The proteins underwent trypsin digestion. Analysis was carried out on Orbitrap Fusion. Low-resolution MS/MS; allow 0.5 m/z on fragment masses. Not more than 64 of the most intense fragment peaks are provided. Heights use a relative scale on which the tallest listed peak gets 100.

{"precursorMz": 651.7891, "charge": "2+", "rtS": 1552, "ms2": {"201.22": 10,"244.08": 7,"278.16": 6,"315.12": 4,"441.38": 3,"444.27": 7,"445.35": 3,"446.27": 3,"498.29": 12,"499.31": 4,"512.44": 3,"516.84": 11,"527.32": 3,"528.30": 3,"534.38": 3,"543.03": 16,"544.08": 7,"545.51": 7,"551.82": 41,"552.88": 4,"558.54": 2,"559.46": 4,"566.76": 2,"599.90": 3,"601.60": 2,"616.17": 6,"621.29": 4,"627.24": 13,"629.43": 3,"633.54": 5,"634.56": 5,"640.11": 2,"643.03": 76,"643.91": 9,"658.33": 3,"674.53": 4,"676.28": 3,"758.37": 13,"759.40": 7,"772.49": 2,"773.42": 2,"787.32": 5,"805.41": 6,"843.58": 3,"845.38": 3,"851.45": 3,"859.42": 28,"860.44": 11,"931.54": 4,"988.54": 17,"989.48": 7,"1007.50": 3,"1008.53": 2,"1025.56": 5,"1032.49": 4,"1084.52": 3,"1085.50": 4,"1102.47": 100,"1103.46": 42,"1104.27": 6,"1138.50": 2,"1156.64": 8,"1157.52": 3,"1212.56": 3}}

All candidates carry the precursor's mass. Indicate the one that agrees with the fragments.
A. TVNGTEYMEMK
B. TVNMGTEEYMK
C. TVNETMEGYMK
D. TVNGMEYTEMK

The peptide is TVNETMEGYMK (C). Looking at matched b and y ions, we get 10 for A, 11 for B, 18 for C and 10 for D.

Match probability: 99%
Peak labels: 201.22 = b2 | 278.16 = y2 | 441.38 = y3 | 444.27 = b4 | 445.35 = b4+i | 498.29 = y4 | 499.31 = y4+i | 527.32 = b5-18 | 543.03 = y9-18(2+) | 551.82 = y9(2+) | 627.24 = y5 | 643.03 = p-18(2+) | 658.33 = b6-18 | 676.28 = b6 | 758.37 = y6 | 759.40 = y6+i | 787.32 = b7-18 | 805.41 = b7 | 845.38 = b8-17 | 859.42 = y7 | 860.44 = y7+i | 988.54 = y8 | 989.48 = y8+i | 1007.50 = b9-18 | 1025.56 = b9 | 1084.52 = y9-18 | 1085.50 = y9-17 | 1102.47 = y9 | 1103.46 = y9+i | 1138.50 = b10-18 | 1156.64 = b10 | 1157.52 = b10+i